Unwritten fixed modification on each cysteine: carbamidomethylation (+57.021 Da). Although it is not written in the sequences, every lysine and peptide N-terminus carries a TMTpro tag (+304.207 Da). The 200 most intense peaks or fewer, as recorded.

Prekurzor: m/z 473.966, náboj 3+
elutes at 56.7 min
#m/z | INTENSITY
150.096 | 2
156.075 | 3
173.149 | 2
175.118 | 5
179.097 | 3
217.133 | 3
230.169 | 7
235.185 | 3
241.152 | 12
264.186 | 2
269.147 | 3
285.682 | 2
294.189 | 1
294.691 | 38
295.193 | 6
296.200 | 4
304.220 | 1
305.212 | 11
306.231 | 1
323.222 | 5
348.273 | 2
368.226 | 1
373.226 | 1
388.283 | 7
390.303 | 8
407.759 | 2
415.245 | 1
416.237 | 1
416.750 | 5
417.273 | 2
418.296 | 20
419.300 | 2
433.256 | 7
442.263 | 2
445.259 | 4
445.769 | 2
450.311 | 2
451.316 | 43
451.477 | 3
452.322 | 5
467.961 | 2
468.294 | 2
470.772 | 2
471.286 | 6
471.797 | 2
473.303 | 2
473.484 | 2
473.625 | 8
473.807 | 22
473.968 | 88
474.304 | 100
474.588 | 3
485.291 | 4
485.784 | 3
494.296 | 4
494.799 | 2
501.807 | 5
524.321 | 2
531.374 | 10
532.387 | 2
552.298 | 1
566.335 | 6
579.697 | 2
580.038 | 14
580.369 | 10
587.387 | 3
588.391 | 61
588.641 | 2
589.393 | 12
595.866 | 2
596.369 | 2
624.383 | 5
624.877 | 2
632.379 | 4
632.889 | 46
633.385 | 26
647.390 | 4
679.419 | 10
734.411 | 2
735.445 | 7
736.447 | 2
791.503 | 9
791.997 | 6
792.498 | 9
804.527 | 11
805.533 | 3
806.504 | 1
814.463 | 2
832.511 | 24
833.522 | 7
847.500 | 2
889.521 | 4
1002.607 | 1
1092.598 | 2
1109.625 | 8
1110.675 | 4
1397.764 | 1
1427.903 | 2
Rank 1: ILGPFHK, near certain
Elemental formula: C56[13C]14H112N12[15N]4O14
Calculated monoisotopic mass: 1418.8895 Da
Intensity explained: 59%
Bond coverage: 6 of 6
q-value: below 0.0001
Stretches of unproven order: none
Explained peaks: y1 +K (451.316), y2 +H (588.391), y2++ (294.691), y3 +F (735.445), y3++ (368.226), y4++ +P (416.750), y5 +G (889.521), y5++ (445.259), y6 +L (1002.607), y6++ (501.807), b1 +I (418.296), b2 +L (531.374), b5 +GPF (832.511), b6++ +H (485.291), a1 (390.303), a5 (804.527), precursor-H2O+++ (467.961), precursor-NH3+++ (468.294), precursor+++ (473.968), whole tag (305.212), y2++ isotope (295.193), b1 isotope (419.300), y1 isotope (452.322), precursor+++ isotope (474.304), y2 isotope (589.393), y3 isotope (736.447), a5 isotope (805.533), b5 isotope (833.522)

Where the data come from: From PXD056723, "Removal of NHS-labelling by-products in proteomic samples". The study's record names Homo sapiens and Bos taurus. Sample details: strain: Expi293; material: cell line tryptic peptides; treatment: Tris quench. Proteins were subjected to digestion with trypsin. Instrument: Orbitrap Ascend; fragmentation: HCD.